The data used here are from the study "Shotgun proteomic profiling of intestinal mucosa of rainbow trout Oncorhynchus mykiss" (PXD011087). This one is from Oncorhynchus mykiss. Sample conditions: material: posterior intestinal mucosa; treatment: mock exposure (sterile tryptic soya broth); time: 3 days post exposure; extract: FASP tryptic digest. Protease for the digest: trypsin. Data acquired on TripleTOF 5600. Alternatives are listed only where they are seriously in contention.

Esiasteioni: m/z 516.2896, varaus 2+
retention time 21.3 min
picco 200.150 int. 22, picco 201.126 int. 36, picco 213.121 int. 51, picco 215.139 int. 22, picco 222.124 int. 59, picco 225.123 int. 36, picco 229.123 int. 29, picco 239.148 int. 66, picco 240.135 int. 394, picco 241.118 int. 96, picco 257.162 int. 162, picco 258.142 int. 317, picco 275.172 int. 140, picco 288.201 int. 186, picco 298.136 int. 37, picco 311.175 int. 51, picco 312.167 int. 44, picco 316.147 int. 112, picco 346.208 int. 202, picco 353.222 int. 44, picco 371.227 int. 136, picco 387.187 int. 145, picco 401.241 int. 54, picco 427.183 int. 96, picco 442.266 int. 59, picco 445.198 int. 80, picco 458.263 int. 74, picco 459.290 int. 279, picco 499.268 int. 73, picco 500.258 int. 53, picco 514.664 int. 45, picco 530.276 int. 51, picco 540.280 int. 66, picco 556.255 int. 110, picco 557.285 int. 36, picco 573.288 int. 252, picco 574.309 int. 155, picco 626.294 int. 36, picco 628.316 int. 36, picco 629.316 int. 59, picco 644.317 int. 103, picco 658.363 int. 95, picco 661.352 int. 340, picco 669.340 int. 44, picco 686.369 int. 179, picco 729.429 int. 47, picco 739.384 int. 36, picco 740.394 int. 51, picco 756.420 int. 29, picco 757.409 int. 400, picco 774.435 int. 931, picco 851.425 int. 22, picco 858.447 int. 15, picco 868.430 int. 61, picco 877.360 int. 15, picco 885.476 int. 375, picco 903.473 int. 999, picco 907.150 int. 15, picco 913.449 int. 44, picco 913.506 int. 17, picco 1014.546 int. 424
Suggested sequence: KELSDIAQK - 0.99
Theoretical neutral mass: 1030.5659 Da; Bonds covered: 8 of 8; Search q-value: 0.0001; Residues the ladder does not order: none
Peak identities:
240.14  b2-H2O
241.12  b2-NH3
257.16  y2-H2O
258.14  b2
275.17  y2
316.15  int LSD
346.21  y3
353.22  b3-H2O
371.23  b3
387.19  int SDIA
442.27  y4-NH3
458.26  b4
459.29  y4
556.26  b5-NH3
557.29  y5-NH3
573.29  b5
574.31  y5
644.32  y6-NH3
661.35  y6
669.34  b6-NH3
686.37  b6
739.38  b7-H2O
740.39  b7-NH3
756.42  y7-H2O
757.41  b7
774.44  y7
868.43  b8-NH3
885.48  b8
903.47  y8